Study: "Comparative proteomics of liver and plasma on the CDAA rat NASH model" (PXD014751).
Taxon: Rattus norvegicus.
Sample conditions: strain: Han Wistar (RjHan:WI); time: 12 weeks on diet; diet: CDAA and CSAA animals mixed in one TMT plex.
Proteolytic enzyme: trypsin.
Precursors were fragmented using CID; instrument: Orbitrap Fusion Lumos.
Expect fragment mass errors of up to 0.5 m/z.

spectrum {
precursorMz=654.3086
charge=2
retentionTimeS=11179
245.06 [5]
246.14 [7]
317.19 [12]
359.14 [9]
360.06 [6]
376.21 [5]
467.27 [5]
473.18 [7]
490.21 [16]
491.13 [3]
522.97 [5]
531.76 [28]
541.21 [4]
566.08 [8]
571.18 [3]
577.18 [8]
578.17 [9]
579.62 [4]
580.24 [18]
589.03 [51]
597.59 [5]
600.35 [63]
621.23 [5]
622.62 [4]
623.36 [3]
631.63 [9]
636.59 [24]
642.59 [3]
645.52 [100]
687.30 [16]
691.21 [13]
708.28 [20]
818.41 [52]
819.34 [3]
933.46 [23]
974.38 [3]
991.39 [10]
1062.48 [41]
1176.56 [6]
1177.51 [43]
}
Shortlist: {"[+229.1629]-SPWSMDENL": "very strong"}
Modifications: a TMT 6/10/11-plex tag on the N-terminus | Chemical formula: C54[13C]4H87N12[15N]O19S | Precursor mass error: -3.1 ppm | Intensity explained: 61% | Bonds covered: 7 of 8 | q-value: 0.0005 | Organism: Rattus norvegicus | Precursor neutral mass: 1306.603 Da | Cleavage: one end was not made by the enzyme | Order not shown by the fragments: P2-W3
Interpreted peaks:
y2: 246.14
y4: 490.21
y5: 621.23
y6: 708.28
y8: 991.39
b1: 317.19
b3: 600.35
b4: 687.30
b5: 818.41
b6: 933.46
b7: 1062.48
b8: 1176.56
y4-NH3: 473.18
y6-NH3: 691.21
y8-NH3: 974.38
prec-H2O++: 645.52
y4 13C: 491.13
b5 13C: 819.34